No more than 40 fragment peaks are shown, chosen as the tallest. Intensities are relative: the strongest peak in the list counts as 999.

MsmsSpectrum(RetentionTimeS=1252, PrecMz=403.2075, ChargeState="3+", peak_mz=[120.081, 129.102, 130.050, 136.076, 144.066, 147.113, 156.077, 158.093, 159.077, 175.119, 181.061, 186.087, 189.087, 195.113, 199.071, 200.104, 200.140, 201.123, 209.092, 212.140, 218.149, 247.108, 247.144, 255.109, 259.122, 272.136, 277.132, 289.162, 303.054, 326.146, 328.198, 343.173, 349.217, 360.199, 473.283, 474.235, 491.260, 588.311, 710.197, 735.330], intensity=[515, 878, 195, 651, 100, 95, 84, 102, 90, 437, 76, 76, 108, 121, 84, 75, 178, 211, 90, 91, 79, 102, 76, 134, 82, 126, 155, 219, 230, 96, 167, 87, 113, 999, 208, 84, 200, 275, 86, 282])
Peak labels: 136.076 is imm. Y, 158.093 is y1-NH3, 175.119 is y1, 186.087 is AN internal, 200.104 is AQ internal, 200.140 is b2, 272.136 is y2-NH3, 289.162 is y2, 328.198 is b3, 343.173 is y3-NH3, 360.199 is y3, 473.283 is y4, 474.235 is b4-NH3, 491.260 is b4, 588.311 is y5, 735.330 is b6
Best match: KAQYEDIANR
Confidence in the match: 99%
Modified residues: none
Precursor error: +1.1 ppm
Backbone bonds with an ion: 8 of 9
Observed mass: 1206.601 Da
Termini: one end was not made by the enzyme
Order not shown by the fragments: K1-A2

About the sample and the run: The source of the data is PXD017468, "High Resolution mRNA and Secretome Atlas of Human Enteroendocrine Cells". Source organism: Homo sapiens. Sample details: material: organoid conditioned medium; treatment: forskolin; dose: 10 µM; time: 24 h secretion after 5 days differentiation; extract: 10 kDa filtrate, endogenous peptides. The protein sample was treated with trypsin for digestion. Acquired on Q Exactive HF with HCD.